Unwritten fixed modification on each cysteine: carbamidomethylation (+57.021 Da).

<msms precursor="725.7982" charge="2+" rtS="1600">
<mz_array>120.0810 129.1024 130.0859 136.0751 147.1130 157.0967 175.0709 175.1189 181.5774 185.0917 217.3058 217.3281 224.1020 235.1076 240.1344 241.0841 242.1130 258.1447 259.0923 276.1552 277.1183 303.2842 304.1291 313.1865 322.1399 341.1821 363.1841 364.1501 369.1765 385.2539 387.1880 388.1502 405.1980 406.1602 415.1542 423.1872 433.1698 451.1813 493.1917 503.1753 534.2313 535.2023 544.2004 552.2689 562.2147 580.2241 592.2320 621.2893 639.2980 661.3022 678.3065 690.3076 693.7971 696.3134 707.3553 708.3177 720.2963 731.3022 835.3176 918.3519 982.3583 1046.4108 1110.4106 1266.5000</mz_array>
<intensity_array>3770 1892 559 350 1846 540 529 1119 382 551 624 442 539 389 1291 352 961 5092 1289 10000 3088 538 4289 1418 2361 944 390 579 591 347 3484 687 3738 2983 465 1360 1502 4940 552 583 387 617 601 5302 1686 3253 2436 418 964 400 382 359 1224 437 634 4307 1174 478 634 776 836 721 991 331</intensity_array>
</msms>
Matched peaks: y1 +R = 175.1189; y4 +PCC = 592.2320; y5 +Q = 720.2963; y6 +D = 835.3176; y7 +M(ox) = 982.3583; y8 +Q = 1110.4106; y10 +GV = 1266.5000; b2 +PS = 185.0917; b3 +G = 242.1130; b4 +V = 341.1821; b7 +QM(ox)D = 731.3022; y7-64 = 918.3519; y8-64 = 1046.4108; b3-18 = 224.1020; a2 = 157.0967; a4 = 313.1865; parent-64^2 = 693.7971
Best match: PSGVQM(ox)DQPCCR
Assignment confidence: fairly high
Precursor mass error: +1.3 ppm
Explained intensity: 16%
Backbone bonds with an ion: 8 of 11
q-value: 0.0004
Taxon: Homo sapiens
Neutral mass: 1449.582 Da

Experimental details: Sample organism: Homo sapiens. Conditions of this sample: material: brain tissue; clinical group: idiopathic Parkinson's disease. Proteolytic enzyme: trypsin. MS2 spectra: HCD, acquired on Q Exactive HF.